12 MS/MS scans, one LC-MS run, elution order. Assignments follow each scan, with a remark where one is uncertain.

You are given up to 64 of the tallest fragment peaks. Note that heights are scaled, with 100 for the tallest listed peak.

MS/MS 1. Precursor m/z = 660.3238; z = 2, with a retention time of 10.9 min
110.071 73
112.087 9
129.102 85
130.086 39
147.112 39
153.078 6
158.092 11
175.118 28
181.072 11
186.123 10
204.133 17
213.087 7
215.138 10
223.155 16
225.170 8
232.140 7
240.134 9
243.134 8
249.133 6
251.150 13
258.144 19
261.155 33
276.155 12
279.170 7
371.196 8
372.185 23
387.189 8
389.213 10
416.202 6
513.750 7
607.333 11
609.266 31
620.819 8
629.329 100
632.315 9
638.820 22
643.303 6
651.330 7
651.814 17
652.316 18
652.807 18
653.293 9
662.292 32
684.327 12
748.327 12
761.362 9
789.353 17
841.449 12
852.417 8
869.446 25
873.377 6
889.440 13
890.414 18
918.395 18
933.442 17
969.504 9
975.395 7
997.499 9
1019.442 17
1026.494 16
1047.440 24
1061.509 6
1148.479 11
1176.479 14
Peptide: (+43.01)-HLHNDVEKER (35%)
Observed mass: 1318.633 Da
What each peak is: 110.071 is imm H, 112.087 is imm R-NH3, 153.078 is a1, 158.092 is y1-NH3, 175.118 is y1, 181.072 is b1, 513.750 is y8++, 651.814 is precursor-NH3++, 652.316 is precursor-NH3++ isotope, 889.440 is y7, 1026.494 is y8

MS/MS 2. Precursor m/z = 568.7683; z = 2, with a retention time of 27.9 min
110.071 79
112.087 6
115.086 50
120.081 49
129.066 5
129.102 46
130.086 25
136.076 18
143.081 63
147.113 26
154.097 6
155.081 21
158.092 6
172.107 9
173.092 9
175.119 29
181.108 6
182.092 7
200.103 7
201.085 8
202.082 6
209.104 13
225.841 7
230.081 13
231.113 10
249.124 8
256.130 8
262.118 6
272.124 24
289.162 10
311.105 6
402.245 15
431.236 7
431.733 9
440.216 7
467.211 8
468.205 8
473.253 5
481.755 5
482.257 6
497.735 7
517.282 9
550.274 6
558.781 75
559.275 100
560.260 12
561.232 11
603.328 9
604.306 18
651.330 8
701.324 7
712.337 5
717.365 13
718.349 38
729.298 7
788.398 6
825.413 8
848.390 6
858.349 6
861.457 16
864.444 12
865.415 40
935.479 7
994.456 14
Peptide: AAEFNSN(+0.98)LNR (95%)
Chemical formula: C47H73N15O18 | Monoisotopic mass: 1135.5258 Da | Mass error: -3.3 ppm | Observed mass: 1135.522 Da | Order not shown by the fragments: S6-N7
What each peak is: 112.087 is imm R-NH3, 115.086 is a2, 120.081 is imm F, 143.081 is b2, 158.092 is y1-NH3, 175.119 is y1, 272.124 is b3, 289.162 is y2, 402.245 is y3, 497.735 is y8++, 560.260 is precursor-NH3++, 604.306 is y5, 701.324 is y6-NH3, 718.349 is y6, 848.390 is b8, 865.415 is y7, 994.456 is y8

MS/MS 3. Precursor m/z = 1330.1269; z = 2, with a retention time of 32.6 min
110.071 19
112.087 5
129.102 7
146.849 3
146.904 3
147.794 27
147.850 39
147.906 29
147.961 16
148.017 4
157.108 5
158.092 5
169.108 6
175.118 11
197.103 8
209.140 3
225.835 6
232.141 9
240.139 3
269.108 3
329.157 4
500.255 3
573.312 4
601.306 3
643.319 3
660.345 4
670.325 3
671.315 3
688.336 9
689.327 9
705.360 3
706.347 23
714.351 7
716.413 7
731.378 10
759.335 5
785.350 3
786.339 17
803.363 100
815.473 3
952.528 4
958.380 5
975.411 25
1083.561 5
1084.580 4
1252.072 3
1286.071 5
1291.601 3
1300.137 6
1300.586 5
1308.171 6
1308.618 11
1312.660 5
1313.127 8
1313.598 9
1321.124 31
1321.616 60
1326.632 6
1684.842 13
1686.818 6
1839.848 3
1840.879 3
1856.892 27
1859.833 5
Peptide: RGATNTSN(+0.98)GDTKENEMHVGSLLNGR (99%)
Chemical formula: C105H175N37O42S | Monoisotopic mass: 2658.2416 Da | Mass error: -0.9 ppm | Observed mass: 2658.239 Da | Order not shown by the fragments: G2-N5, G9-D10, T11-E15, G19-N23
What each peak is: 110.071 is imm H, 112.087 is imm R-NH3, 157.108 is y1-H2O, 158.092 is y1-NH3, 175.118 is y1, 197.103 is b2-NH3, 232.141 is y2, 269.108 is internal-MH, 329.157 is y3-NH3, 500.255 is b5, 573.312 is a6, 601.306 is b6, 660.345 is a7, 670.325 is b7-H2O, 671.315 is b7-NH3, 688.336 is b7, 716.413 is y7, 785.350 is b8-H2O, 786.339 is b8-NH3, 803.363 is b8, 815.473 is y8, 952.528 is y9, 958.380 is b10-NH3, 975.411 is b10, 1083.561 is y10, 1252.072 is y24++, 1321.124 is precursor-H2O++, 1321.616 is precursor-NH3++, 1684.842 is y15, 1839.848 is y17-NH3, 1856.892 is y17

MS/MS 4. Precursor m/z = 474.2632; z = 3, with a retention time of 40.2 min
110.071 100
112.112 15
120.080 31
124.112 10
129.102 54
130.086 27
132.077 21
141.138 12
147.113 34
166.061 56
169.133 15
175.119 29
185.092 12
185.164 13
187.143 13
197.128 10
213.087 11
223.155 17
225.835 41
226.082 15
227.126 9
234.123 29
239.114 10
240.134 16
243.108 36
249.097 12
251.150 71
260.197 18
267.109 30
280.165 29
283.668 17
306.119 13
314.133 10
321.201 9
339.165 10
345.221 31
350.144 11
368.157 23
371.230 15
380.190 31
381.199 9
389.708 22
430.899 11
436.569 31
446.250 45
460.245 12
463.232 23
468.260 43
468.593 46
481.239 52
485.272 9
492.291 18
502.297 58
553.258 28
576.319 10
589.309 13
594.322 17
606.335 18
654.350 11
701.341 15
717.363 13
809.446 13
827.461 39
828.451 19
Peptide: IHETIET(-18.01)INQLK (55%) or IHETIE(-18.01)TINQLK (30%)
The fragments leave the site open.
Observed mass: 1419.768 Da
What each peak is for the leading candidate: 110.071 is imm H, 129.102 is y1-H2O, 130.086 is y1-NH3, 147.113 is y1, 169.133 is internal-T(-18.01)I-CO, 185.092 is internal-ET(-18.01)-CO, 197.128 is internal-T(-18.01)I, 213.087 is internal-ET(-18.01), 223.155 is a2, 239.114 is internal-HE-CO, 243.108 is internal-NQ, 249.097 is internal-HE-H2O, 251.150 is b2, 260.197 is y2, 267.109 is internal-HE, 350.144 is internal-HET-H2O, 368.157 is internal-HET, 371.230 is y3-NH3, 380.190 is b3, 436.569 is y11+++, 460.245 is b8++, 463.232 is b4-H2O, 468.260 is precursor-H2O+++, 468.593 is precursor-NH3+++, 481.239 is b4, 485.272 is y4-NH3, 502.297 is y4, 594.322 is b5, 654.350 is y11++, 809.446 is y7-H2O, 827.461 is y7

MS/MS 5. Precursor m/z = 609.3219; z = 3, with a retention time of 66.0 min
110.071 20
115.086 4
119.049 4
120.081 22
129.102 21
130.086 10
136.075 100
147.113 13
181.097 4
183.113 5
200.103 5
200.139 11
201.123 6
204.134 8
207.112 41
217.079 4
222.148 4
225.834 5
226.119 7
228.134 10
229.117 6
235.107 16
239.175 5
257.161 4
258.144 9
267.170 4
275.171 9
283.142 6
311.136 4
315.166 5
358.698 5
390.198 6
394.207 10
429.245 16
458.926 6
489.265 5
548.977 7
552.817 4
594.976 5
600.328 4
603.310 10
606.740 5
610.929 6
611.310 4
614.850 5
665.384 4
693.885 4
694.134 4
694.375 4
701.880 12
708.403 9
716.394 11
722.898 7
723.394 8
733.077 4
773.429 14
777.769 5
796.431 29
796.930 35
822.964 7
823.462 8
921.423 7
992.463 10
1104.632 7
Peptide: AYFDLQT(-18.01)HVIQVPQGK (30%)
Observed mass: 1824.944 Da
What each peak is: 110.071 is imm H, 120.081 is imm F, 129.102 is y1-H2O, 130.086 is y1-NH3, 136.075 is imm Y, 147.113 is y1, 200.139 is internal-QV-CO, 201.123 is internal-DL-CO, 204.134 is y2, 207.112 is a2, 226.119 is internal-PQ, 228.134 is internal-QV, 229.117 is internal-DL, 235.107 is b2, 283.142 is internal-PQG, 311.136 is internal-YF, 315.166 is y3-NH3, 429.245 is y4, 600.328 is y11-NH3++, 665.384 is y12++, 722.898 is y13++, 723.394 is y13++ isotope, 796.431 is y14++, 796.930 is y14++ isotope

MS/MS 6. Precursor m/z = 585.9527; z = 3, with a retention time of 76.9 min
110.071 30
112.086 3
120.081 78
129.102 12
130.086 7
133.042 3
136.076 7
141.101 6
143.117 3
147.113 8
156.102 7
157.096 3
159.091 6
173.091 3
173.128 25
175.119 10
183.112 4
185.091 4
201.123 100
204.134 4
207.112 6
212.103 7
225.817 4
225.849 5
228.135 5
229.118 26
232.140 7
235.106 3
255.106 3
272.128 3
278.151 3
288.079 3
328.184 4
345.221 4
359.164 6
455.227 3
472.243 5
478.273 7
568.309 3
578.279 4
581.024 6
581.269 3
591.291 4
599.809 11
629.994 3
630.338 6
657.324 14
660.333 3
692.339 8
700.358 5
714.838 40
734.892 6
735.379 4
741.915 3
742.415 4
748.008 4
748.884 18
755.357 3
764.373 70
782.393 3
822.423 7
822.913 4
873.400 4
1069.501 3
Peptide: DIVDDNEVRDLISD(-18.01)R (80%) or DIVDDNEVRDLIS(-18.01)DR (10%)
The fragments leave the site open.
Observed mass: 1754.836 Da
What each peak is for the leading candidate: 112.086 is imm R-NH3, 175.119 is y1, 201.123 is a2, 229.118 is b2, 255.106 is y2-NH3, 328.184 is b3, 359.164 is y3, 455.227 is y4-NH3, 472.243 is y4, 478.273 is y8++, 568.309 is y5-NH3, 591.291 is y10-NH3++, 599.809 is y10++, 657.324 is y11++, 700.358 is y6, 714.838 is y12++, 755.357 is y13-H2O++, 764.373 is y13++

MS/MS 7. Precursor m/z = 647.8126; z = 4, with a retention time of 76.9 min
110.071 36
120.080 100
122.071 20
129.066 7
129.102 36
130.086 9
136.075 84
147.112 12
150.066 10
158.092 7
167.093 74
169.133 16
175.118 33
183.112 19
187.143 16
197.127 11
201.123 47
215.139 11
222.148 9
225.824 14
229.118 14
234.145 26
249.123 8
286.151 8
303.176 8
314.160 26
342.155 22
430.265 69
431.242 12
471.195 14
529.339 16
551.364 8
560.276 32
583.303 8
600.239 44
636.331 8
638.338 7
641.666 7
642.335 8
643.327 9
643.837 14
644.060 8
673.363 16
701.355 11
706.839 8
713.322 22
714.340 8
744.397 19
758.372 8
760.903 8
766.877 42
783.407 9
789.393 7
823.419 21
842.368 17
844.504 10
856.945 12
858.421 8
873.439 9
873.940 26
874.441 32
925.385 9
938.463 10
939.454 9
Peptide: (+57.02)-HFEELETIMDREKEALEQQR (40%) or H(+57.02)FEELETIMDREKEALEQQR (30%)
The fragments leave the site open.
Observed mass: 2587.221 Da
What each peak is for the leading candidate: 110.071 is imm H, 120.080 is imm F, 158.092 is y1-NH3, 167.093 is a1, 175.118 is y1, 187.143 is internal-TI-CO, 197.127 is internal-TI-H2O, 215.139 is internal-TI, 286.151 is y2-NH3, 303.176 is y2, 314.160 is a2, 342.155 is b2, 471.195 is b3, 560.276 is y4, 600.239 is b4, 643.837 is y10++, 673.363 is y5, 701.355 is y11++, 713.322 is b5, 744.397 is y6, 766.877 is y12++, 823.419 is y13++, 842.368 is b6, 873.439 is y7, 873.940 is y14++, 874.441 is y14++ isotope, 938.463 is y15++

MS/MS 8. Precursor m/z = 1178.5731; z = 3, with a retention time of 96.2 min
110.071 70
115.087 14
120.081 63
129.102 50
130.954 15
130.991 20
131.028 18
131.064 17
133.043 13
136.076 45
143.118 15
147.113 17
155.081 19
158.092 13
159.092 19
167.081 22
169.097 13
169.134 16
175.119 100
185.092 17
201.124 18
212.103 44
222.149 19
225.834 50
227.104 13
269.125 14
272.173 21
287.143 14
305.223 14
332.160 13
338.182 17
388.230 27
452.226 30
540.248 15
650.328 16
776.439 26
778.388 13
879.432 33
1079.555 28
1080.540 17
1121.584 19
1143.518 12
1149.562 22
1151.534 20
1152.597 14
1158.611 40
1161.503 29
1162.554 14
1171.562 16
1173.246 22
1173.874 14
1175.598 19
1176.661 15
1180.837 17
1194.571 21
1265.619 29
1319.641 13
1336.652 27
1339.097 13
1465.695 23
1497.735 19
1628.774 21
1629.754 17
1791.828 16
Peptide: GPGPAGGVGGPGAAAFRPM(+15.99)GPAGPAAQYQRPGMSPGNR at M+1 (40%) or GPGPAGGVGGPGAAAFRPMGPAGPAAQYQRPGM(+15.99)SPGNR at M+1 (15%)
The fragments leave the site open.
Observed mass: 3532.697 Da (M+1 peak)
What each peak is for the leading candidate: 120.081 is imm F, 136.076 is imm Y, 155.081 is b2, 158.092 is y1-NH3, 175.119 is y1, 212.103 is b3, 269.125 is internal-PGN, 650.328 is b9, 879.432 is y17++, 1265.619 is y24++, 1336.652 is y26++

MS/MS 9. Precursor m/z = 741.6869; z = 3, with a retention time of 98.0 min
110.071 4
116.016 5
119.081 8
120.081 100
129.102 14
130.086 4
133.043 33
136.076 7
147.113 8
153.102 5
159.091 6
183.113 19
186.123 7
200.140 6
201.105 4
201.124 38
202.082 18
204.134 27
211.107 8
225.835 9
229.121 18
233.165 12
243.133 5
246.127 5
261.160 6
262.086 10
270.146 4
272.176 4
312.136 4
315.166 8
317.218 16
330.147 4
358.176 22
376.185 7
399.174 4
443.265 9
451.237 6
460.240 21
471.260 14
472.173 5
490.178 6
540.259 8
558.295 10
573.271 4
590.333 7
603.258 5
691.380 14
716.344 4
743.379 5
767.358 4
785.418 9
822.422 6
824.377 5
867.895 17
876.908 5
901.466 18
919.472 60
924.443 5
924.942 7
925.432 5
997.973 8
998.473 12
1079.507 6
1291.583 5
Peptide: EVFLSNLEET(-18.01)C(+57.02)PMTC(+57.02)ILGK (45%) or EVFLSNLEE(-18.01)TC(+57.02)PMTC(+57.02)ILGK (25%) or EVFLSNLE(-18.01)ETC(+57.02)PMTC(+57.02)ILGK (15%)
The fragments leave the site open.
Observed mass: 2222.039 Da
What each peak is for the leading candidate: 120.081 is imm F, 129.102 is y1-H2O, 130.086 is y1-NH3, 133.043 is imm C(cam), 147.113 is y1, 186.123 is y2-H2O, 201.124 is a2, 202.082 is internal-SN, 204.134 is y2, 211.107 is b2-H2O, 229.121 is b2, 233.165 is internal-FL-CO, 243.133 is internal-LE, 261.160 is internal-FL, 262.086 is internal-TC(+57.02), 312.136 is internal-PMT-H2O, 315.166 is internal-LSN, 317.218 is y3, 330.147 is internal-PMT, 358.176 is b3-H2O, 376.185 is b3, 451.237 is y8-H2O++, 460.240 is y8++, 471.260 is b4-H2O, 490.178 is internal-C(+57.02)PMT, 540.259 is y9++, 558.295 is b5-H2O, 590.333 is y5, 603.258 is internal-PMTC(+57.02)I, 691.380 is y6, 716.344 is internal-PMTC(+57.02)IL, 767.358 is y13++, 785.418 is b7-H2O, 822.422 is y7, 824.377 is y14++, 867.895 is y15++, 901.466 is y8-H2O, 919.472 is y8, 924.443 is y16++, 924.942 is y16++ isotope, 997.973 is y17++, 998.473 is y17++ isotope, 1079.507 is y9, 1291.583 is y11

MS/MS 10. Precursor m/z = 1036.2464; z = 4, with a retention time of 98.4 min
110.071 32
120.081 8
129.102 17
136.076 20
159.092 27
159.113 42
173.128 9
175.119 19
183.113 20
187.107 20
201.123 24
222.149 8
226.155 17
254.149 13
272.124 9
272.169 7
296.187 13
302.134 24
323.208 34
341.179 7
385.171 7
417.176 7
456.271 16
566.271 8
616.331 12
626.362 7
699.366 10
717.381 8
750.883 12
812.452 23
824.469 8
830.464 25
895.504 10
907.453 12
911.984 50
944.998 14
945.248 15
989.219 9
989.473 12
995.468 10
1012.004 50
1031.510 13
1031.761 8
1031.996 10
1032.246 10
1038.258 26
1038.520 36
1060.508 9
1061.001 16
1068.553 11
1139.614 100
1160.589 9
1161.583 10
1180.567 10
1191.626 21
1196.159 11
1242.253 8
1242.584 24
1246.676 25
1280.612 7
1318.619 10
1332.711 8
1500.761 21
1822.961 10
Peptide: QVLLHWGYYPD(-18.01)SYDTWIPASEIEASVEDAPTPEKPR (10%) or QVLLHWGYYPDSYD(-18.01)TWIPASEIEASVEDAPTPEKPR (10%) or QVLLHWGYYPDSYDT(-18.01)WIPASEIEASVEDAPTPEKPR (10%) or QVLLHWGYYPDS(-18.01)YDTWIPASEIEASVEDAPTPEKPR (10%)
The fragments leave the site open.
Observed mass: 4140.956 Da
What each peak is for the leading candidate: 110.071 is imm H, 136.076 is imm Y, 159.092 is imm W, 175.119 is y1, 272.169 is y2, 296.187 is b5++, 323.208 is b3-H2O, 385.171 is internal-PASE, 626.362 is y5, 824.469 is y7, 895.504 is y8, 1012.004 is y19++, 1031.761 is precursor-H2O++++, 1031.996 is precursor-NH3++++, 1032.246 is precursor-NH3++++ isotope, 1060.508 is b17++, 1061.001 is b17++ isotope, 1068.553 is y20++, 1160.589 is b9, 1161.583 is y21++

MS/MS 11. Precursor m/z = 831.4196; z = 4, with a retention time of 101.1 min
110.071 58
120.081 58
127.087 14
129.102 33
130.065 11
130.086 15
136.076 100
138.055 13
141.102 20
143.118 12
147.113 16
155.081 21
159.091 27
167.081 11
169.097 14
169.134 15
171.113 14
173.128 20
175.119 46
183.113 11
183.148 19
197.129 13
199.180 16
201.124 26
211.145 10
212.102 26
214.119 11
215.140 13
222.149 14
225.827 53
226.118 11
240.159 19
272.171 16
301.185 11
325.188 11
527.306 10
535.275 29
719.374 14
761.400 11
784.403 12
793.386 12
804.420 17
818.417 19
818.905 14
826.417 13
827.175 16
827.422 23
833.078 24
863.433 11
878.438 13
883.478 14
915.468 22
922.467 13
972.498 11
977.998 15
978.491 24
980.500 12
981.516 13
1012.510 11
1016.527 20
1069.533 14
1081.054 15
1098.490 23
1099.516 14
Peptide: RKELEQVC(+57.02)N(-17.03)PIISGLYQGAGGPGPGGFGAQGPK (25%) or RKELEQ(-17.03)VC(+57.02)NPIISGLYQGAGGPGPGGFGAQGPK (10%)
The fragments leave the site open.
Observed mass: 3321.649 Da
What each peak is for the leading candidate: 120.081 is imm F, 129.102 is y1-H2O, 130.086 is y1-NH3, 136.076 is imm Y, 147.113 is y1, 212.102 is internal-GGP, 301.185 is y3, 535.275 is y12++, 761.400 is y8, 784.403 is b22+++, 793.386 is y18-NH3++, 804.420 is b14++, 818.417 is y9, 827.175 is precursor-NH3++++, 827.422 is precursor-NH3++++ isotope, 878.438 is y20-NH3++, 915.468 is y10, 972.498 is y11, 977.998 is y22-H2O++, 978.491 is y22-NH3++, 1069.533 is y12

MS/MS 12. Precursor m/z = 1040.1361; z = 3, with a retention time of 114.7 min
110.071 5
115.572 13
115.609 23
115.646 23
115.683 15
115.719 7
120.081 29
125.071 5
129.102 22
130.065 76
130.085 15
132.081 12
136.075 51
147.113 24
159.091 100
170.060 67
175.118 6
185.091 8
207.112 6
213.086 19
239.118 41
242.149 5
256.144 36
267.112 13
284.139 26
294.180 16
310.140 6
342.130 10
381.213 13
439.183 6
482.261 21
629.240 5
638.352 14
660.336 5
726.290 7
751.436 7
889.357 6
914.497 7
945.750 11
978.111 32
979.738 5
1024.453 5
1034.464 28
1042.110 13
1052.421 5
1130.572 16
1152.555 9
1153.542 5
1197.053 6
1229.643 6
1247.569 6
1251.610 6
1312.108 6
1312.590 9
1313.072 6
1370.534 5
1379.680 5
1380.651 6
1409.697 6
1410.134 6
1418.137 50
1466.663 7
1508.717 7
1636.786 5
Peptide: WPPDETGEYYMLQEQVSEYLGVTSFK plus a sodium ion in place of a proton (+21.982 Da), site not determined (90%)
Observed mass: 3117.386 Da
What each peak is: 120.081 is imm F, 129.102 is y1-H2O, 130.085 is y1-NH3, 136.075 is imm Y, 147.113 is y1, 159.091 is imm W, 185.091 is internal-PD-CO, 213.086 is internal-PD, 242.149 is internal-LQ, 256.144 is a2, 284.139 is b2, 294.180 is y2, 310.140 is internal-PPD, 342.130 is internal-PDE, 381.213 is y3, 439.183 is internal-PPDE, 482.261 is y4, 629.240 is internal-PDETGE, 638.352 is y6, 751.436 is y7, 914.497 is y8, 978.111 is y25+++, 1034.464 is precursor-NH3+++, 1130.572 is y10, 1197.053 is y20++, 1229.643 is y11, 1247.569 is y21++, 1312.108 is y22++, 1418.137 is y24++, 1466.663 is y25++, 1508.717 is y13, 1636.786 is y14

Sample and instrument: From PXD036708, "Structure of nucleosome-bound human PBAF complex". This sample is of Homo sapiens origin. Structural study of the recombinant 13-subunit human PBAF chromatin remodeling complex bound to an in vitro acetylated nucleosome in the ADP-BeF3 state. Cross-linking mass spectrometry of the PBAF-nucleosome complex supported cryo-EM model building; the three runs are repeat injections of one cross-linked sample. Sample details: strain: Expi293F; material: purified recombinant PBAF complex bound to acetylated nucleosome; treatment: DSS cross-linking with ADP-BeF3. Peptides were produced with trypsin as the protease. Instrument: Q Exactive, HCD.